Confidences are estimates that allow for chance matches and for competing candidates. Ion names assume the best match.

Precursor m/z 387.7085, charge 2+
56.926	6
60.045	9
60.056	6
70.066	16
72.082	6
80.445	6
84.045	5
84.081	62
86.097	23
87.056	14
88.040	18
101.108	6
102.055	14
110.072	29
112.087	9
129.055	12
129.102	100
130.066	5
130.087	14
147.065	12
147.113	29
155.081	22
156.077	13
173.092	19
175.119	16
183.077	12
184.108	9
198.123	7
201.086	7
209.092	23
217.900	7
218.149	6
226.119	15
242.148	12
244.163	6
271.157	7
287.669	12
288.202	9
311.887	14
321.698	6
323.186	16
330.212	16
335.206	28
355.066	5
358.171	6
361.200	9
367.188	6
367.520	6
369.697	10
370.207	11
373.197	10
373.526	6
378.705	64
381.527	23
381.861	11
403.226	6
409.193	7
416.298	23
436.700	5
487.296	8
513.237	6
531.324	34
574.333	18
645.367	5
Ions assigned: y1 +K 147.113, y2 +P 244.163, y4 +SR 487.296, y5 +S 574.333, y5++ 287.669, y6 +A 645.367, y6++ 323.186, b2 +EA 201.086, y1-H2O 129.102, y1-NH3 130.087, b2-H2O 183.077, b5-H2O 513.237, a1 102.055, a2 173.092, precursor-H2O++ 378.705, imm S 60.045, imm P 70.066, imm E-H2O 84.045, imm K-NH3 84.081, imm K 101.108, imm R-NH3 112.087
Sequence: EASSRPK
ID confidence: 0.99
Monoisotopic mass: 773.4032 Da
Precursor mass error: -0.9 ppm
Share of listed intensity explained: 45%
Precursor neutral mass: 773.402 Da

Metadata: The sample was sourced from Homo sapiens. Sample conditions: strain: HEK293; material: cell lysate; extract: GFP-Trap affinity pull-down. Proteolysis: trypsin. The mass spectrometer used was Q Exactive HF-X, with HCD as the fragmentation method.